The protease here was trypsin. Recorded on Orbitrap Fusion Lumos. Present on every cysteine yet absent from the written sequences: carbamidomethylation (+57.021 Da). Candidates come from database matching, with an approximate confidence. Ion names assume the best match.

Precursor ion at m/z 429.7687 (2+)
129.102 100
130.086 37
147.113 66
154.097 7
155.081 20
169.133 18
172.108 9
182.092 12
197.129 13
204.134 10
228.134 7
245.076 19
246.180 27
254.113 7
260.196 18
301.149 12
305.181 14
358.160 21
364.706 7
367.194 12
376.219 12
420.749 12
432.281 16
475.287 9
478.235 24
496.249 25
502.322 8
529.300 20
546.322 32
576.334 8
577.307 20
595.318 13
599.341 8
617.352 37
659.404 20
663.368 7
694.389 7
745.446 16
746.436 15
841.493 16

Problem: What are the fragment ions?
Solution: 147.11 (y1+), 260.20 (y2+), 502.32 (y4+), 617.35 (y5+), 745.45 (y6+), 599.34 (b5+), 129.10 (y1-H2O+), 130.09 (y1-NH3+), 358.16 (DEL internal)

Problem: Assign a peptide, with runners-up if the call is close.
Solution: LKDELLK
Confidence: 0.85
Alternative assignments: LKEDLLK, 0.05

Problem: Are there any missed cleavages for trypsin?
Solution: Yes, 1; the enzyme did not cut after K2.

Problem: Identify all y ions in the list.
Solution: y1, y2, y4, y5 and y6.

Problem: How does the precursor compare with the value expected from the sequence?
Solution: The calculated m/z equals 429.7684; accordingly, the error equals +0.7 ppm.